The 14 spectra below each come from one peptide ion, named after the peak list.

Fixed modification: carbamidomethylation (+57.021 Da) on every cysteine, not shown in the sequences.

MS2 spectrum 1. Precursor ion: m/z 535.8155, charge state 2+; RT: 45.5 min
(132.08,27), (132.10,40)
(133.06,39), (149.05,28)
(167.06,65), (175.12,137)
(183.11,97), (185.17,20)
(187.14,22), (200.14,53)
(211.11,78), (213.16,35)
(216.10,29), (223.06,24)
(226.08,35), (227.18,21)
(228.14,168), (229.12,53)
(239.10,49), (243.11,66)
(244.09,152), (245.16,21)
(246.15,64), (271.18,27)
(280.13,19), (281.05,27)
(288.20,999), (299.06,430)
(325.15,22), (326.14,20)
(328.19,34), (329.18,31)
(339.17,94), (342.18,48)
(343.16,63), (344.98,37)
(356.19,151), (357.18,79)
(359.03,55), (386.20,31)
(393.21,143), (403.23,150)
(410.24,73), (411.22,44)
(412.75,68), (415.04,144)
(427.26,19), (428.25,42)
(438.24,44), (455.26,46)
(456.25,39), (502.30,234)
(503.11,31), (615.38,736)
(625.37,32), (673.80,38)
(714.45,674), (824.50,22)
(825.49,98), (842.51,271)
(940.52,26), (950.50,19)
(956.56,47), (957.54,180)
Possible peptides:
1) LN(+0.98)QVLVDIR (0.95)
2) LNQVLVDIR at M+1 (0.05)
Calculated monoisotopic mass: 1069.6132 Da | Error: +3.1 ppm | Intensity explained: 69% | Protein: Anillin (ANLN, Q9NQW6) | Organism: Homo sapiens | Order not fixed by the main ion series: none
Identified fragments under the best match:
175.12  y1
185.17  internal VL-CO
200.14  internal QV-CO
211.11  b2-H2O
213.16  internal VL
216.10  internal N(+0.98)Q-CO
228.14  internal QV
229.12  b2
244.09  internal N(+0.98)Q
271.18  y2-NH3
288.20  y2
328.19  internal LVD
329.18  a3
339.17  b3-H2O
343.16  internal N(+0.98)QV
357.18  b3
386.20  y3-NH3
403.23  y3
412.75  y7-H2O(2+)
428.25  a4
438.24  b4-H2O
456.25  b4
502.30  y4
615.38  y5
714.45  y6
824.50  y7-H2O
825.49  y7-NH3
842.51  y7
957.54  y8

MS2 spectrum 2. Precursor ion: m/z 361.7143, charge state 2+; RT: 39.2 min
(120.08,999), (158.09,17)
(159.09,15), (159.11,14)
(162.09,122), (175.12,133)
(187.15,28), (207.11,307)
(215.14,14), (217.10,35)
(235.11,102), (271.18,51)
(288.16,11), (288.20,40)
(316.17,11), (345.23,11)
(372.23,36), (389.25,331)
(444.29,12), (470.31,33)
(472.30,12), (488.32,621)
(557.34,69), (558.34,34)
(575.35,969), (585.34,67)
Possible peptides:
1) FSVTLR (0.99)
Calculated monoisotopic mass: 721.4123 Da | Error: +2.5 ppm | Intensity explained: 93% | Protein: RNA polymerase II-associated protein 1 (RPAP1, Q9BWH6) | Organism: Homo sapiens | Order not fixed by the main ion series: none
Identified fragments:
120.08  imm. F
158.09  y1-NH3
175.12  y1
187.15  internal TL-CO
207.11  a2
215.14  internal TL
217.10  b2-H2O
235.11  b2
271.18  y2-NH3
288.16  internal SVT
288.20  y2
316.17  b3-H2O
372.23  y3-NH3
389.25  y3
470.31  y4-H2O
488.32  y4
557.34  y5-H2O
575.35  y5

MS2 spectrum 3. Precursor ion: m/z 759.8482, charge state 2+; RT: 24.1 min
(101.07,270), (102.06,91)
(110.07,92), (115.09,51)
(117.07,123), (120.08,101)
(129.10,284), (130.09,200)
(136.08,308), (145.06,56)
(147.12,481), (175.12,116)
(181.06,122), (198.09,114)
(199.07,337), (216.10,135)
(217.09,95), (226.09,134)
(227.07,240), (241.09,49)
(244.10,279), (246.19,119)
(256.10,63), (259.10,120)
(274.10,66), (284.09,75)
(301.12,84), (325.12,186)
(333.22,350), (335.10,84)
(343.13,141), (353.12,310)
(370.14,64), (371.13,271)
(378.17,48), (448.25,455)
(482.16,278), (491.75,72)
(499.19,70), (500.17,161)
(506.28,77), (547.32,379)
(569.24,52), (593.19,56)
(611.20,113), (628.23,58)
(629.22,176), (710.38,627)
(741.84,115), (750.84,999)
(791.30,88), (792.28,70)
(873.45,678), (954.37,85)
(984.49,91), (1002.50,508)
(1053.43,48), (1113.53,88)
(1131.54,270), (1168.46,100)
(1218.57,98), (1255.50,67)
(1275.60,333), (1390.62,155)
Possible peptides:
1) QDGSEKYYVDSVK at M+1 (0.90)
Calculated monoisotopic mass: 1516.7046 Da | Intensity explained: 53% | Protein: Immunoglobulin heavy variable 3-7 (IGHV3-7, P01780) | Organism: Homo sapiens | Order not fixed by the main ion series: Q1-D2, S4-K6
Identified fragments:
101.07  a1
102.06  imm. E
117.07  internal GS-CO
129.10  y1-H2O
130.09  y1-NH3
136.08  imm. Y
145.06  internal GS
147.12  y1
199.07  internal SE-H2O
216.10  a2
217.09  internal SE
226.09  b2-H2O
227.07  b2-NH3
244.10  b2
246.19  y2
284.09  b3-NH3
301.12  b3
333.22  y3
370.14  b4-H2O
371.13  b4-NH3
378.17  internal YVD
448.25  y4
499.19  b5-H2O
500.17  b5-NH3
547.32  y5
710.38  y6
873.45  y7

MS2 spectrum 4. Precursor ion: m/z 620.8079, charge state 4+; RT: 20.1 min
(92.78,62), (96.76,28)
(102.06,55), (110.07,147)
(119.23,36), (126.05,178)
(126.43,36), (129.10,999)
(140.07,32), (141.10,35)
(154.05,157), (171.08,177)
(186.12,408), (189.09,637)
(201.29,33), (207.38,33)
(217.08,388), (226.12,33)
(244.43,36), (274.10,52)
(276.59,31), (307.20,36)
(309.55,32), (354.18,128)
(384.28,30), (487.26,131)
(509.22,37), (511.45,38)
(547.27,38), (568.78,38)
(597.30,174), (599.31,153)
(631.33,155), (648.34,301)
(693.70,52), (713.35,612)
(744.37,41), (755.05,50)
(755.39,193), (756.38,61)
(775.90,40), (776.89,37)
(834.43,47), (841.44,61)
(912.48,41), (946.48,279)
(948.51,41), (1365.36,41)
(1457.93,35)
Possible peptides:
1) SEGEGKPQGEGKPASQAKPESQPR at M+1 (0.90)
Calculated monoisotopic mass: 2478.2099 Da | Intensity explained: 52% | Protein: Transcription elongation factor A protein-like 3 (TCEAL3, Q969E4) | Organism: Homo sapiens | Order not fixed by the main ion series: S1-E2, E4-K6, P7-K12, P13-Q16, P19-E20, S21-R24
Identified fragments:
102.06  imm. E
186.12  internal GK
189.09  a2
217.08  b2
226.12  internal PQ
274.10  b3
487.26  y4
631.33  y18(3+)
648.34  y12(2+)
713.35  y6
755.05  y22(3+)
755.39  y22(3+)+i
841.44  y7
912.48  y8
946.48  y18(2+)

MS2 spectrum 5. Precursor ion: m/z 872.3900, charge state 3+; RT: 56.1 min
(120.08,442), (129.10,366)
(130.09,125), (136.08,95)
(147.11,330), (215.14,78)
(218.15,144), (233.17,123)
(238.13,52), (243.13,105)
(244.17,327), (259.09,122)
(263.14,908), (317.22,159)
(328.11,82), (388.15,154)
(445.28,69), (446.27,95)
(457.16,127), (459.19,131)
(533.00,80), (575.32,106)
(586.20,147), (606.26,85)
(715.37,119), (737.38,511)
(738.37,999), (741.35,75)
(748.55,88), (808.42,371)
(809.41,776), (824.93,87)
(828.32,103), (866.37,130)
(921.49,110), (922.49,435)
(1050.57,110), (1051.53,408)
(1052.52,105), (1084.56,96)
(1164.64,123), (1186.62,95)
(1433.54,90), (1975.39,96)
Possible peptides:
1) (+42.01)-EEFASTCPDDEEIELAYEQVAK (0.90)
Calculated monoisotopic mass: 2614.1269 Da | Error: +8.1 ppm | Intensity explained: 32% | Protein: Chloride intracellular channel protein 1 (CLIC1, O00299) | Organism: Homo sapiens | Order not fixed by the main ion series: E1-L15, Y17-E18
Identified fragments:
120.08  imm. F
129.10  y1-H2O
130.09  y1-NH3
136.08  imm. Y
147.11  y1
218.15  y2
317.22  y3
328.11  internal PDD
445.28  y4
457.16  internal PDDE
586.20  internal PDDEE
737.38  y6
808.42  y7

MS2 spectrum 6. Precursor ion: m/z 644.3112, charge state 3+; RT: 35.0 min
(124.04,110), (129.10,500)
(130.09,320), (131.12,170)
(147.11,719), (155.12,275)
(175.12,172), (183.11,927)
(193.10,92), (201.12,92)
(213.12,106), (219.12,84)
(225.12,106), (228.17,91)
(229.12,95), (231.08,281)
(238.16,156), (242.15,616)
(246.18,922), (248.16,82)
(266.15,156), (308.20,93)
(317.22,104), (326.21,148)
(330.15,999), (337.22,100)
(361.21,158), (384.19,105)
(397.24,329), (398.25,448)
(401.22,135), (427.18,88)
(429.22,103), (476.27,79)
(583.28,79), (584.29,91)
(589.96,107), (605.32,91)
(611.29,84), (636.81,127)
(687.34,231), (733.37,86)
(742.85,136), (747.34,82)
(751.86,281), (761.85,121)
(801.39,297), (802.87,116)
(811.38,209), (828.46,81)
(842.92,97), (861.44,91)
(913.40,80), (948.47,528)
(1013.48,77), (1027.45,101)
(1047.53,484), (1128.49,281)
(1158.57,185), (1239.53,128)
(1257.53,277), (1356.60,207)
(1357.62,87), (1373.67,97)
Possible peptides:
1) (+42.01)-VGMVETNSQDRPVDDVK (0.99)
Calculated monoisotopic mass: 1929.9102 Da | Error: +0.8 ppm | Intensity explained: 39% | Protein: Peptidyl-prolyl cis-trans isomerase-like 1 (PPIL1, Q9Y3C6) | Organism: Homo sapiens | Order not fixed by the main ion series: V1-M3, S8-D10, R11-D14
Identified fragments:
129.10  y1-H2O
130.09  y1-NH3
147.11  y1
228.17  y2-H2O
246.18  y2
330.15  b3
361.21  y3
401.22  a4
427.18  internal PVDD
429.22  b4
636.81  y11(2+)
687.34  y12(2+)
742.85  y13-H2O(2+)
751.86  y13(2+)
801.39  y14(2+)
828.46  y7
1158.57  y10
1373.67  y12

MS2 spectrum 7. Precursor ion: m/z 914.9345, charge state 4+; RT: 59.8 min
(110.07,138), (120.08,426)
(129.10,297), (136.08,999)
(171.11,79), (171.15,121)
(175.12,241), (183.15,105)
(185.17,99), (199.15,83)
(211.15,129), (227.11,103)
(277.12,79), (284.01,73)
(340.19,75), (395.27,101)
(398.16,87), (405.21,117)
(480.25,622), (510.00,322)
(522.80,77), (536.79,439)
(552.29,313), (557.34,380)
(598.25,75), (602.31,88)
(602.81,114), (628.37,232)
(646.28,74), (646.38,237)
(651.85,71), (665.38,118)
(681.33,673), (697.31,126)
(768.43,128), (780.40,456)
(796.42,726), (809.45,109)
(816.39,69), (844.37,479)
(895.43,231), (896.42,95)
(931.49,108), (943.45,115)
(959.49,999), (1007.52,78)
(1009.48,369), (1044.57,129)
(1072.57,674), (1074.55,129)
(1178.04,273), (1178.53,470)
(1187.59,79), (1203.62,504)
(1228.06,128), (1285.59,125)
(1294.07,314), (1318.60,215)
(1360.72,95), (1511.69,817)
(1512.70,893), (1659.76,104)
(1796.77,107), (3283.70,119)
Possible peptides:
1) PVRPSGAMYLMVGIEMEHFPEFENDVEFTER (0.90)
Calculated monoisotopic mass: 3655.6786 Da | Error: +8.3 ppm | Intensity explained: 69% | Protein: Tyrosine aminotransferase (TAT, P17735) | Organism: Homo sapiens | Order not fixed by the main ion series: P1-A7, G13-F19, P20-E21, F22-E23, T29-E30
Identified fragments:
110.07  imm. H
120.08  imm. F
136.08  imm. Y
171.11  internal GI
175.12  y1
227.11  internal PE
277.12  internal EF
405.21  y3
480.25  b9(2+)
536.79  b10(2+)
552.29  y4
602.31  b11(2+)
602.81  b11(2+)+i
651.85  b12(2+)
665.38  b7
681.33  y5
768.43  a8
780.40  y6
796.42  b8
895.43  y7
931.49  a9
959.49  b9
1009.48  y8
1072.57  b10
1178.04  y19(2+)
1178.53  y19(2+)+i
1203.62  b11
1285.59  y10
1511.69  y12
1512.70  y12+i

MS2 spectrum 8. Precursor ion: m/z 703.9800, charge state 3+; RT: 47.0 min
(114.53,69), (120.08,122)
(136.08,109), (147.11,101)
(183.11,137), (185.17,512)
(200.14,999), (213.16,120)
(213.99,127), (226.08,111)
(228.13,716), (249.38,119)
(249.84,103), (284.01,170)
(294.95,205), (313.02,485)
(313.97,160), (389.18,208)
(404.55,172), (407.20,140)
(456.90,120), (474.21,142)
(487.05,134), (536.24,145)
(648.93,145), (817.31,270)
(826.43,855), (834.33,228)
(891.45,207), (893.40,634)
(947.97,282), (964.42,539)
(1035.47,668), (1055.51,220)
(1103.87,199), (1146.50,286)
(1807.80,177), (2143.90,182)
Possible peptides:
1) NLSNEEM(+15.99)IQAADELEEMK (0.90)
Calculated monoisotopic mass: 2108.9242 Da | Error: -2.9 ppm | Intensity explained: 48% | Protein: Transcription elongation factor A protein-like 1 (TCEAL1, Q15170) | Organism: Homo sapiens | Order not fixed by the main ion series: N1-L2, S3-M7, I8-Q9, D12-L14, E16-M17
Identified fragments:
147.11  y1
200.14  a2
228.13  b2
389.18  y3-H2O
407.20  y3
536.24  y4
817.31  b7-NH3
834.33  b7
893.40  y7
964.42  y8
1035.47  y9
1146.50  b10

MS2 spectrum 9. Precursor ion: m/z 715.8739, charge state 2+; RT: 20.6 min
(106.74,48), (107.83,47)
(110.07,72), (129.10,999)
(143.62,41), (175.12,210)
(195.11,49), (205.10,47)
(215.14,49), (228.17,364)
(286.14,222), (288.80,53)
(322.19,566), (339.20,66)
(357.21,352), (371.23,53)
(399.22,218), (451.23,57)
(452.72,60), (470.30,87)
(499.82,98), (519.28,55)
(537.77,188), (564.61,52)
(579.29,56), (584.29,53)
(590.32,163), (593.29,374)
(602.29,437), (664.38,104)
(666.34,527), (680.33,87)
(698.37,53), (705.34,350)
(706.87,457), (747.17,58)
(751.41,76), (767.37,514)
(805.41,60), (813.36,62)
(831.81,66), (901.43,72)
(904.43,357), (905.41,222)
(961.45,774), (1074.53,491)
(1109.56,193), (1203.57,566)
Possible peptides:
1) VKELGHSTQQ(+0.98)FR (0.90)
2) VKELGHSTQ(+0.98)QFR (0.05)
Calculated monoisotopic mass: 1429.7314 Da | Error: +1.3 ppm | Intensity explained: 69% | Protein: Breast cancer anti-estrogen resistance protein 1 (BCAR1, P56945) | Organism: Homo sapiens | Order not fixed by the main ion series: none
Identified fragments under the best match:
110.07  imm. H
175.12  y1
228.17  b2
322.19  y2
339.20  b3-H2O
357.21  b3
371.23  internal KEL
451.23  y3
452.72  y7(2+)
470.30  b4
537.77  y9(2+)
579.29  y4
593.29  y10-H2O(2+)
602.29  y10(2+)
664.38  b6
666.34  y11(2+)
680.33  y5
706.87  prec-H2O(2+)
751.41  b7
767.37  y6
904.43  y7
961.45  y8
1074.53  y9
1109.56  b10
1203.57  y10

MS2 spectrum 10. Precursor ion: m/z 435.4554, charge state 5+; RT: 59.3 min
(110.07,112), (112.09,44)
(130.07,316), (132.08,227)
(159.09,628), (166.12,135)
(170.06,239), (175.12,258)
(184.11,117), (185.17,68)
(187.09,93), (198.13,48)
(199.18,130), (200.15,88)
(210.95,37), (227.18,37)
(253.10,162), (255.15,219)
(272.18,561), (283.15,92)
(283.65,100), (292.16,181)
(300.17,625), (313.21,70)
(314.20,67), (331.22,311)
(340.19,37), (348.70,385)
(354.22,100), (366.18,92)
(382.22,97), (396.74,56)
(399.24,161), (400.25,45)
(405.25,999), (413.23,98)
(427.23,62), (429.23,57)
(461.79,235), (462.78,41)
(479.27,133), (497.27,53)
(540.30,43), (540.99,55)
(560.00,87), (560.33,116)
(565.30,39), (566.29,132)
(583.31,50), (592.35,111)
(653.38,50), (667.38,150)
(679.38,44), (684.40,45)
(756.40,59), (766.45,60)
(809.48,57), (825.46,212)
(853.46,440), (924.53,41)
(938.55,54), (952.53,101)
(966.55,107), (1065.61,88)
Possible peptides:
1) WLVPGWRLGWILIHDRR (0.99)
Calculated monoisotopic mass: 2172.2221 Da | Error: +8.5 ppm | Intensity explained: 67% | Protein: Tyrosine aminotransferase (TAT, P17735) | Organism: Homo sapiens | Order not fixed by the main ion series: W1-L2, W6-G9, H14-D15
Identified fragments:
110.07  imm. H
112.09  imm. R-NH3
159.09  imm. W
166.12  y2(2+)
175.12  y1
199.18  internal IL-CO
227.18  internal IL
253.10  internal HD
272.18  a2
283.65  y4-NH3(2+)
292.16  y4(2+)
300.17  b2
313.21  y2-H2O
314.20  y2-NH3
331.22  y2
340.19  y5-NH3(2+)
348.70  y5(2+)
366.18  internal IHD
396.74  y6-NH3(2+)
399.24  b3
405.25  y6(2+)
429.23  y3-NH3
461.79  y7(2+)
479.27  internal LIHD
497.27  internal PGWR
540.99  y12(3+)
560.00  y13(3+)
560.33  y13(3+)+i
565.30  y4-H2O
566.29  y4-NH3
583.31  y4
592.35  y14(3+)
667.38  internal PGWRLG
679.38  y5-NH3
809.48  y6
1065.61  b9

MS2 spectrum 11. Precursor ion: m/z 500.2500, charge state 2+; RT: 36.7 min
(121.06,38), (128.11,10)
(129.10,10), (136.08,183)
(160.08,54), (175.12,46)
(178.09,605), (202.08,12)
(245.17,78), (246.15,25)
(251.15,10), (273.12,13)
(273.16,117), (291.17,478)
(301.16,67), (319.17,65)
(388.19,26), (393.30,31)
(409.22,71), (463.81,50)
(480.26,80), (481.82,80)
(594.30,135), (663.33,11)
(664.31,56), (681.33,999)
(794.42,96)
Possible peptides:
1) (+42.01)-YLSNAYAR (0.99)
Calculated monoisotopic mass: 998.4821 Da | Error: +3.3 ppm | Intensity explained: 86% | Protein: Chloride intracellular channel protein 1 (CLIC1, O00299) | Organism: Homo sapiens | Order not fixed by the main ion series: none
Identified fragments:
136.08  imm. Y
175.12  y1
178.09  a1
202.08  internal SN
246.15  y2
273.12  internal SNA
291.17  a2
301.16  b2-H2O
319.17  b2
388.19  b3-H2O
409.22  y3
480.26  y4
594.30  y5
663.33  y6-H2O
664.31  y6-NH3
681.33  y6
794.42  y7

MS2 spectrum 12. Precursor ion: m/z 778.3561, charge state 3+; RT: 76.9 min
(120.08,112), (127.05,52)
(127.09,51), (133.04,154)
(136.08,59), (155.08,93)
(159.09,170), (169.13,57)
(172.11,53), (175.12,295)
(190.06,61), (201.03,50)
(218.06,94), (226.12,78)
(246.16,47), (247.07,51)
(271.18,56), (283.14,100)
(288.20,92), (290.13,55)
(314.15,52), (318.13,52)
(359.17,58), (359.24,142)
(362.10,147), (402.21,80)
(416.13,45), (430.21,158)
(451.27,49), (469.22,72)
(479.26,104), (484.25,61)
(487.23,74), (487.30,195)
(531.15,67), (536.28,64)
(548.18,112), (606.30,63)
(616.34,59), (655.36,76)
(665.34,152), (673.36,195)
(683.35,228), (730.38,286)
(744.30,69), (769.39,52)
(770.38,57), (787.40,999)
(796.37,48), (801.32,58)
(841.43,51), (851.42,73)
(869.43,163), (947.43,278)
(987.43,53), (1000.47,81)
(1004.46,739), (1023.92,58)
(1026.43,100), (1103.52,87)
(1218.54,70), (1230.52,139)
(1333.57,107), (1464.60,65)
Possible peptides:
1) FGPGAGPVWMDDVGCGGGEQALR (0.99)
Calculated monoisotopic mass: 2332.0365 Da | Error: +4.3 ppm | Intensity explained: 85% | Protein: Soluble scavenger receptor cysteine-rich domain-containing protein SSC5D (SSC5D, A1L4H1) | Organism: Homo sapiens | Order not fixed by the main ion series: F1-G4, P7-V8
Identified fragments:
120.08  imm. F
127.09  internal GP-CO
133.04  imm. C(cam)
155.08  internal GP
159.09  imm. W
175.12  y1
190.06  internal GC-CO
218.06  internal GC
226.12  internal PGA
247.07  internal MD
271.18  y2-NH3
283.14  internal GPGA
288.20  y2
290.13  internal WM-CO
318.13  internal WM
359.17  b4
359.24  y3
362.10  internal MDD
402.21  a5
430.21  b5
469.22  b6-H2O
479.26  internal PGAGPV
487.23  b6
487.30  y4
548.18  internal WMDD
616.34  y5
655.36  y6-H2O
665.34  b8-H2O
673.36  y6
683.35  b8
730.38  y7
744.30  internal PVWMDD
769.39  y8-H2O
770.38  y8-NH3
787.40  y8
841.43  a9
851.42  b9-H2O
869.43  b9
947.43  y9
987.43  y10-NH3
1000.47  b10
1004.46  y10
1103.52  y11
1230.52  b12
1333.57  y13

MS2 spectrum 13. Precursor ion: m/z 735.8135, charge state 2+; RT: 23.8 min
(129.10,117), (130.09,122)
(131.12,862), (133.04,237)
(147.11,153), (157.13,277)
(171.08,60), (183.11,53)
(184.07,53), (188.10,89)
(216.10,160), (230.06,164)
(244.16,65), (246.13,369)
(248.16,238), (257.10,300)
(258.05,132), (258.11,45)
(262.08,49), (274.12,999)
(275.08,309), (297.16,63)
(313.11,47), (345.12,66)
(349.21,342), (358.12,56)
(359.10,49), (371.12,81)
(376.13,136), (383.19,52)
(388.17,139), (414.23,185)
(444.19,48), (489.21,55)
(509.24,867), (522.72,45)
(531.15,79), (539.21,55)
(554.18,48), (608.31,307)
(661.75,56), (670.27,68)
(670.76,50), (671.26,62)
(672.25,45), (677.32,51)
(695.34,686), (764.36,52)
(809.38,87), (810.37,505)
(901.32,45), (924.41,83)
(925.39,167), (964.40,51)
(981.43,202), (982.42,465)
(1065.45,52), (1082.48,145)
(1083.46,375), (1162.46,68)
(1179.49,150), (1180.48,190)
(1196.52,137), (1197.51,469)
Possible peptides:
1) LCNTGDN(+0.98)SVCTTK (0.99)
Calculated monoisotopic mass: 1469.6126 Da | Error: -0.1 ppm | Intensity explained: 68% | Protein: Plasma kallikrein (KLKB1, P03952) | Organism: Homo sapiens | Order not fixed by the main ion series: L1-C2
Identified fragments:
129.10  y1-H2O
130.09  y1-NH3
133.04  imm. C(cam)
147.11  y1
188.10  internal NT-CO
216.10  internal NT
246.13  a2
248.16  y2
262.08  internal CT
274.12  b2
275.08  internal CN
349.21  y3
358.12  internal CNT-H2O
376.13  internal CNT
388.17  b3
489.21  b4
509.24  y4
608.31  y5
670.27  y12-H2O(2+)
670.76  y12-NH3(2+)
671.26  y12-NH3(2+)+i
677.32  y6-H2O
695.34  y6
810.37  y7
925.39  y8
964.40  y9-H2O
982.42  y9
1065.45  y10-H2O
1083.46  y10
1179.49  y11-H2O
1180.48  y11-NH3
1197.51  y11

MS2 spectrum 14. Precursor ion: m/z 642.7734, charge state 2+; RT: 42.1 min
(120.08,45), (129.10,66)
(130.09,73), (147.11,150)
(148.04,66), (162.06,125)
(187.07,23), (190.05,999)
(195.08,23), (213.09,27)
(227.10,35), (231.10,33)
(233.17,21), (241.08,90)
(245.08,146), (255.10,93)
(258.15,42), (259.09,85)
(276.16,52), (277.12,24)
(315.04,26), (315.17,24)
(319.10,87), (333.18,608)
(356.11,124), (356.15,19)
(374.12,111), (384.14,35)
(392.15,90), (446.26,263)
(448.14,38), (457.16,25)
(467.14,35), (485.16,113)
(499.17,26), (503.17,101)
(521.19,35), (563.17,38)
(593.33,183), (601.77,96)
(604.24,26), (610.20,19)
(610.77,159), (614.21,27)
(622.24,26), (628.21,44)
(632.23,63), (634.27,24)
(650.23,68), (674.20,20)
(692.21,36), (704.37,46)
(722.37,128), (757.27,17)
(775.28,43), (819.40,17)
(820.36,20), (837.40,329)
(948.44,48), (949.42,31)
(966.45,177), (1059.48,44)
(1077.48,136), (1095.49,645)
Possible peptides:
1) (+42.01)-M(+15.99)EEDEFIGEK (0.99)
Calculated monoisotopic mass: 1283.5227 Da | Error: +7.4 ppm | Intensity explained: 87% | Protein: Ubiquitin-like-conjugating enzyme ATG10 (ATG10, Q9H0Y0) | Organism: Homo sapiens | Order not fixed by the main ion series: none
Identified fragments:
120.08  imm. F
129.10  y1-H2O
130.09  y1-NH3
147.11  y1
162.06  a1
187.07  internal GE
190.05  b1
231.10  internal EE-CO
241.08  internal EE-H2O
245.08  internal ED
255.10  b2-CH4SO
258.15  y2-H2O
259.09  internal EE
276.16  y2
277.12  internal EF
315.17  y3-H2O
319.10  b2
333.18  y3
356.11  internal EED-H2O
374.12  internal EED
384.14  b3-CH4SO
392.15  internal DEF
446.26  y4
448.14  b3
499.17  b4-CH4SO
503.17  internal EEDE
521.19  internal EDEF
563.17  b4
593.33  y5
610.77  prec-CH4SO(2+)
628.21  b5-CH4SO
674.20  b5-H2O
692.21  b5
704.37  y6-H2O
722.37  y6
775.28  b6-CH4SO
819.40  y7-H2O
837.40  y7
948.44  y8-H2O
949.42  y8-NH3
966.45  y8
1077.48  y9-H2O
1095.49  y9

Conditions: Species: Homo sapiens. Digested with trypsin. Acquired with HCD fragmentation.